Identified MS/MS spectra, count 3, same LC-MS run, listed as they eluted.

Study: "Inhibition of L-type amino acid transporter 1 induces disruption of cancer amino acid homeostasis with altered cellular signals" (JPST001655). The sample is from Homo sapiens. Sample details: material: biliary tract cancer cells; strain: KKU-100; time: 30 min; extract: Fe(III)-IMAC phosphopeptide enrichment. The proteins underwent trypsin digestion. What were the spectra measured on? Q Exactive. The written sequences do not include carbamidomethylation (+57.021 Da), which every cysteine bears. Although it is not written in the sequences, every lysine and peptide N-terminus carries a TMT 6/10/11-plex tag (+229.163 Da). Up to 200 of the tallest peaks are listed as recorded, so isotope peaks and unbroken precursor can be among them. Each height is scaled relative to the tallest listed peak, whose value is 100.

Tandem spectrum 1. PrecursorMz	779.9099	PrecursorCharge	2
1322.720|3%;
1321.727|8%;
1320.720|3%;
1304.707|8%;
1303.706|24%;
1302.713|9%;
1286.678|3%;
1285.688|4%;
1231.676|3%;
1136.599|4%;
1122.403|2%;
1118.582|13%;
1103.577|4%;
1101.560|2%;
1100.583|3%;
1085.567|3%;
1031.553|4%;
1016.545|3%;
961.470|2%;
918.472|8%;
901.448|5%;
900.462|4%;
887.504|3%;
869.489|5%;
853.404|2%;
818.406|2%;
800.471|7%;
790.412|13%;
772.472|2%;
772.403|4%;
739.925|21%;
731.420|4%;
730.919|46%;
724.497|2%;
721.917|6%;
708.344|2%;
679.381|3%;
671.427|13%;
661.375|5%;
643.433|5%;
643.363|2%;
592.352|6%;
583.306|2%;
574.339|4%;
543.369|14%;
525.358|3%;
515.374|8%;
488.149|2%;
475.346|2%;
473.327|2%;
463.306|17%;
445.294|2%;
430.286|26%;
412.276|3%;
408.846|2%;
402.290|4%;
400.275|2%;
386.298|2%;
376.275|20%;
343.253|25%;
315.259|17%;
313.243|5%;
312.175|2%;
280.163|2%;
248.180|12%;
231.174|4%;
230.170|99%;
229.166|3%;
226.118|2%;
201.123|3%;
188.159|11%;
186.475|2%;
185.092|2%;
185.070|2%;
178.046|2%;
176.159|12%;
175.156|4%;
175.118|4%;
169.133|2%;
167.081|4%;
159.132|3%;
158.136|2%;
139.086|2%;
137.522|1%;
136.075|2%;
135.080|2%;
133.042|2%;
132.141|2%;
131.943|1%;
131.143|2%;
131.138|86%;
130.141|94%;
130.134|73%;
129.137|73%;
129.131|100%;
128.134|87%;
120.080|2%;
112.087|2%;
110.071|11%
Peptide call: LSLQES[Phospho]ESK
How sure: good, 95%
Lower-ranked matches: LSLQESES[Phospho]K (speculative, 5%)
Monoisotopic mass: 1557.8057 Da
Error: -0.3 ppm
Backbone bonds with an ion: 8 of 8
Assigned peaks for the leading candidate:
* 129.131 = tag reporter
* 230.170 = cleaved tag
* 130.141 = tag reporter
* 128.134 = tag reporter
* 131.138 = tag reporter
* 129.137 = tag reporter
* 130.134 = tag reporter
* 730.919 = precursor-98^2
* 430.286 = b2
* 343.253 = b1
* 376.275 = y1
* 463.306 = y2
* 315.259 = a1
* 543.369 = b3
* 671.427 = b4
* 1118.582 = y8-98
* 790.412 = y5-98
* 515.374 = a3
* 918.472 = y6-98
* 800.471 = b5
* 592.352 = y3
* 869.489 = b6-98
* 643.433 = a4
* 661.375 = y4-98
* 574.339 = y3-18
* 731.420 = precursor-98^2 13C
* 1031.553 = y7-98
* 402.290 = a2
* 231.174 = cleaved tag 13C
* 412.276 = b2-18
* 525.358 = b3-18
* 1085.567 = b8-98
* 201.123 = int(SL)
* 772.472 = a5
* 445.294 = y2-18
* 132.141 = tag reporter 13C
* 131.143 = tag reporter

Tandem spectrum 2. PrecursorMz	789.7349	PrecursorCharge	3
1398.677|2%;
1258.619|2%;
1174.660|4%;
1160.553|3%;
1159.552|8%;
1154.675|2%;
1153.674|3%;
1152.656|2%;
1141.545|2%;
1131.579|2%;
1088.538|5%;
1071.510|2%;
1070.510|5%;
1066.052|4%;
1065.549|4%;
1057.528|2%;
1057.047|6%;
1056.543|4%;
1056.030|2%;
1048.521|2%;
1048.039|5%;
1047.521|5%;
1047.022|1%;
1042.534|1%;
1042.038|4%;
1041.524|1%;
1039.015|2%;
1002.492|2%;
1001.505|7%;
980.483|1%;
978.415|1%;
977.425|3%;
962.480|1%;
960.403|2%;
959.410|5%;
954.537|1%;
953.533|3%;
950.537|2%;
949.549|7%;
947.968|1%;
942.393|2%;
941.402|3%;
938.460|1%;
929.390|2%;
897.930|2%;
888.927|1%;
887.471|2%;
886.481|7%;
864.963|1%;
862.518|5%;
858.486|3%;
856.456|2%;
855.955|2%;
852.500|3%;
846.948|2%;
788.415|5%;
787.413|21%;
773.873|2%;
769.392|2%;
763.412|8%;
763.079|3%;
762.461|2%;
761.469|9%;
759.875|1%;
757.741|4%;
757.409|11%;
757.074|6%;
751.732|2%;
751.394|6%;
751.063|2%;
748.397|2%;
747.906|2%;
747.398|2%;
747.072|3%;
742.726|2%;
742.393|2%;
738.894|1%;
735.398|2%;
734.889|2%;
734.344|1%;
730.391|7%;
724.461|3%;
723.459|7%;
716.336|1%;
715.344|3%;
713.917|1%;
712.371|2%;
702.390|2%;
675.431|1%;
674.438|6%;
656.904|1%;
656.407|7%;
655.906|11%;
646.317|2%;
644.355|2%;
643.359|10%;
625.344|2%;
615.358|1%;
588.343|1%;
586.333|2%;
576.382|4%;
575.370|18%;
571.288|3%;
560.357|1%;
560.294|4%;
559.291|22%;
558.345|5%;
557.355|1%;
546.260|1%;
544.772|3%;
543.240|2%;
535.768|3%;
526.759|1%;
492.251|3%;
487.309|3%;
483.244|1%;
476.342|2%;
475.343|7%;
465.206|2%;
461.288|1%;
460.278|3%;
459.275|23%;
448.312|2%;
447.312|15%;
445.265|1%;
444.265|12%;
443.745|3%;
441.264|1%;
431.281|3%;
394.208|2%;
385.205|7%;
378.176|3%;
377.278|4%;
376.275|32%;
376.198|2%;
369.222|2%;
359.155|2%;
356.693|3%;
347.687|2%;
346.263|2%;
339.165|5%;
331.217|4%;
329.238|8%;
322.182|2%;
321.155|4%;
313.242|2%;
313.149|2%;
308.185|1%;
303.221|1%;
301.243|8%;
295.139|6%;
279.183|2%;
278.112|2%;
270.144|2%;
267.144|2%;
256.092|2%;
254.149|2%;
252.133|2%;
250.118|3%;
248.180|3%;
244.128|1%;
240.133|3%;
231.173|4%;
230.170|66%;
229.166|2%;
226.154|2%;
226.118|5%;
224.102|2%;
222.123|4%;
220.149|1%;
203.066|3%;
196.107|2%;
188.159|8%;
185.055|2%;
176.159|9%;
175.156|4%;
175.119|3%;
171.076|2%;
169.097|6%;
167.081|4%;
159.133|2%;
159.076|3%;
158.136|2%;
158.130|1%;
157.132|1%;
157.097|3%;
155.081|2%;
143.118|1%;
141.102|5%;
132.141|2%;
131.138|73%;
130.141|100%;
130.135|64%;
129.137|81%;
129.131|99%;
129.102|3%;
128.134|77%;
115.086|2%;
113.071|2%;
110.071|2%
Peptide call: VDDSS[Phospho]EDKTEFTVK
How sure: good, 85%
Lower-ranked matches: VDDS[Phospho]SEDKTEFTVK (speculative, 15%)
Monoisotopic mass: 2366.1863 Da
Error: -1.4 ppm
Backbone bonds with an ion: 9 of 13
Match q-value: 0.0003
Assigned peaks for the leading candidate:
* 130.141 = tag reporter
* 129.131 = tag reporter
* 129.137 = tag reporter
* 128.134 = tag reporter
* 131.138 = tag reporter
* 230.170 = cleaved tag
* 130.135 = tag reporter
* 376.275 = y1
* 559.291 = b3
* 444.265 = b2
* 757.409 = precursor-98^3 13C
* 655.906 = y7^2
* 301.243 = a1
* 329.238 = b1
* 723.459 = y4
* 656.407 = y7^2 13C
* 475.343 = y2
* 757.074 = precursor-98^3
* 959.410 = b7-98
* 231.173 = cleaved tag 13C
* 377.278 = y1 13C
* 560.294 = b3 13C
* 757.741 = precursor-98^3 13C2
* 852.500 = y5
* 715.344 = b5-98
* 724.461 = y4 13C
* 646.317 = b4
* 132.141 = tag reporter 13C
* 476.342 = y2 13C
* 445.265 = b2 13C
* 656.904 = y7^2 13C2

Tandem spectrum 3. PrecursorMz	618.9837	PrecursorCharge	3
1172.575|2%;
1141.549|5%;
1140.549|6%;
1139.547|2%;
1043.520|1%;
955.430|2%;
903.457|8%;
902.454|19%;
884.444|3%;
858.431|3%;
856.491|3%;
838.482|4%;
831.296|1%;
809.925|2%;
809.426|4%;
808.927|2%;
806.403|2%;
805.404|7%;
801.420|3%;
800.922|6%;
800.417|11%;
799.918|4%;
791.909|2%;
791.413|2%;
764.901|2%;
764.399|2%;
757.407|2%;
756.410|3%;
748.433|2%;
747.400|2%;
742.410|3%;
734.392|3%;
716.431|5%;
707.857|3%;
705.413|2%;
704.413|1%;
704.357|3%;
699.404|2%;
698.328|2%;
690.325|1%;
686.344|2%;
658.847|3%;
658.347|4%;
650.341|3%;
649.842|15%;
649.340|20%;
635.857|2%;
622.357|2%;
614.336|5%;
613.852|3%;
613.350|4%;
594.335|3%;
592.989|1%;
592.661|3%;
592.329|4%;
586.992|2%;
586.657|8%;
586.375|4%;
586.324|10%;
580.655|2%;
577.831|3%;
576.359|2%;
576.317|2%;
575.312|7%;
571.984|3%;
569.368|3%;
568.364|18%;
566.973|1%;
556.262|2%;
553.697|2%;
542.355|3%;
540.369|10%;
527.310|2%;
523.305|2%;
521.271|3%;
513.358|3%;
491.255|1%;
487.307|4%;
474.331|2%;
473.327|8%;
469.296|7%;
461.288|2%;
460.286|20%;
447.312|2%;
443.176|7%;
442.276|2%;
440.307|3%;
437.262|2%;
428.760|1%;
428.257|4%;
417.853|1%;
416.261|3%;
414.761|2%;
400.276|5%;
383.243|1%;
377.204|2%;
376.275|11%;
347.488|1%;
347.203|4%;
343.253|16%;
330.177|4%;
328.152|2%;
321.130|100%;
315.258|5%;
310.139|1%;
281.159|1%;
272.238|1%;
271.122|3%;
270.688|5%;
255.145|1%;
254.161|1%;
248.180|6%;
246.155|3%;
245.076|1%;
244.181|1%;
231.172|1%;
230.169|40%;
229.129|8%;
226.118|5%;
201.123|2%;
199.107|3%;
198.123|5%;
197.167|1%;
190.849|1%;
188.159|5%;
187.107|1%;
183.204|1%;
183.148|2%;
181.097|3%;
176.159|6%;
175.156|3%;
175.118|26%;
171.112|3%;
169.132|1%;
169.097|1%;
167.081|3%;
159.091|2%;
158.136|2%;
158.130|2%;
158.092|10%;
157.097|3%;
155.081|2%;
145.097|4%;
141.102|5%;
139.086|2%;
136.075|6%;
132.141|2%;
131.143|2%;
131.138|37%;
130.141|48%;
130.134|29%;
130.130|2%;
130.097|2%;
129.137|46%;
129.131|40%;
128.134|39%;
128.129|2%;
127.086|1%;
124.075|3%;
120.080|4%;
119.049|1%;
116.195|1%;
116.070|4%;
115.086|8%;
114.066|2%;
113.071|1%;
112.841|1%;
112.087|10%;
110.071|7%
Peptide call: LGS[Phospho]VMRPTEDITAR
How sure: firm, 99%
Monoisotopic mass: 1853.9273 Da
Error: +1.0 ppm
Backbone bonds with an ion: 10 of 13
Assigned peaks:
* 130.141 = tag reporter
* 129.137 = tag reporter
* 129.131 = tag reporter
* 230.169 = cleaved tag
* 128.134 = tag reporter
* 131.138 = tag reporter
* 130.134 = tag reporter
* 175.118 = y1
* 460.286 = y4
* 649.340 = b10-98^2
* 902.454 = y8
* 568.364 = b4-98
* 343.253 = b1
* 649.842 = b10-98^2 13C
* 586.324 = precursor-98^3
* 112.087 = immonium R-17
* 158.092 = y1-17
* 586.657 = precursor-98^3 13C
* 903.457 = y8 13C
* 229.129 = y2-17
* 469.296 = b3-98
* 805.404 = y7
* 443.176 = int(PTED)
* 575.312 = y5
* 400.276 = b2
* 315.258 = a1
* 347.203 = y3
* 428.257 = b6-98^2
* 330.177 = y3-17
* 246.155 = y2
* 521.271 = y9-17^2
* 704.357 = y6
* 569.368 = b4-98 13C
* 650.341 = b10-98^2 13C2
* 707.857 = y13-98^2
* 756.410 = b12-98^2
* 884.444 = y8-18
* 442.276 = y4-18
* 699.404 = b5-98
* 556.262 = int(PTEDI)
* 131.143 = tag reporter
* 132.141 = tag reporter 13C
* 576.317 = y5 13C
* 1172.575 = y10-17
* 586.992 = precursor-98^3 13C2
* 461.288 = y4 13C
* 686.344 = y6-18
* 130.130 = tag reporter
* 527.310 = b8-98^2
* 698.328 = b10^2
* 128.129 = tag reporter
* 328.152 = int(PTE)
* 806.403 = y7 13C
* 231.172 = cleaved tag 13C
* 310.139 = int(PTE-18)
* 428.760 = b6-98^2 13C